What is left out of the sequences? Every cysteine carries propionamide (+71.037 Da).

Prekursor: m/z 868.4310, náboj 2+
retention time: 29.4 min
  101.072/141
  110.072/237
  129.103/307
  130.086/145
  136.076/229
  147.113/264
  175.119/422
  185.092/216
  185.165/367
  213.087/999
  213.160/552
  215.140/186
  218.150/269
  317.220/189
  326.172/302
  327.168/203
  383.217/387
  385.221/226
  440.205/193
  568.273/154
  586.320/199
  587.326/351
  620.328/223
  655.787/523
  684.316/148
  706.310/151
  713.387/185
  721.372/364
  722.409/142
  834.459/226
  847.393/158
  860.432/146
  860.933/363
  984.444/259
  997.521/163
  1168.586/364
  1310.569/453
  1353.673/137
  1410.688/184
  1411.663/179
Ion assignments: y1 147.113, y2 218.150, y3 317.220, y6 620.328, y7 721.372, y8 834.459, y9 997.521, y11 1168.586, y13 1410.688, b2 213.087, b3 326.172, b5 568.273, y1-H2O 129.103, y1-NH3 130.086, a2 185.092, int(LT) 215.140, imm Q 101.072, imm Y 136.076
Putative IDs:
1. PDINQGNYLTSTDVAK [99%]
PTMs: none | Molecular formula: C74H118N20O28 | Calculated mass: 1734.8424 Da | Matched intensity: 45% | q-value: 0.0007

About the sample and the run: Enzyme used for proteolysis: trypsin. Mass spectrometer used: Q Exactive.